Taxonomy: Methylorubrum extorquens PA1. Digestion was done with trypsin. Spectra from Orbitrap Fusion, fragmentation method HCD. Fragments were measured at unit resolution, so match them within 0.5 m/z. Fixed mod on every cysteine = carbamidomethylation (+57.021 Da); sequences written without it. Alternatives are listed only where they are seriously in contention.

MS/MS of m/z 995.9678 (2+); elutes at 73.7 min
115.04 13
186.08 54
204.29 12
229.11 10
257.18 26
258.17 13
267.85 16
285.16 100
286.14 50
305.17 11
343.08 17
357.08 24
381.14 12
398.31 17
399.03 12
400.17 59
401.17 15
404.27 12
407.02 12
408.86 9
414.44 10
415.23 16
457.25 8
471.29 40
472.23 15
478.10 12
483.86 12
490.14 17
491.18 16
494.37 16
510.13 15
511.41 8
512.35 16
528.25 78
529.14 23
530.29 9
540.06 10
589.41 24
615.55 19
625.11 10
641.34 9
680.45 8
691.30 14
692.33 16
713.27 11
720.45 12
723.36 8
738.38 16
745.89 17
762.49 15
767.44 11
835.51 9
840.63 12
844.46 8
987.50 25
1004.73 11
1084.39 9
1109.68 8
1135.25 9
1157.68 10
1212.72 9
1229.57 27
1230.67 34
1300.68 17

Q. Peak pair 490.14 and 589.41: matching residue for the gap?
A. The distance between the peaks is 99.27, which fits the residue mass of valine (V), 99.07.

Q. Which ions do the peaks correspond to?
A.
305.17 y3
490.14 y5
589.41 y6
1229.57 y11
615.55 y11(2+)
1300.68 y12
115.04 b1
186.08 b2
285.16 b3
400.17 b4
471.29 b5
528.25 b6
691.30 b7
762.49 b8
415.23 y4-H2O
257.18 a3
401.17 b4 isotope
529.14 b6 isotope

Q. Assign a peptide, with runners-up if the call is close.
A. [Carbamyl]-AAVDAGYAPNDWQVGQTGK (prob. 0.90)

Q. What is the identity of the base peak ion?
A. m/z 285.16 is assigned as b3, that is, the first 3 residues (AAV), charge 1+.

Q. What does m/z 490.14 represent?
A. m/z: 490.14 | Ion: y5 | Description: the last 5 residues (GQTGK), charge 1+

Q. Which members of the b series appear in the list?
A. b1, b2, b3, b4, b5, b6, b7 and b8.

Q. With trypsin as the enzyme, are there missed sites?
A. No missed cleavages.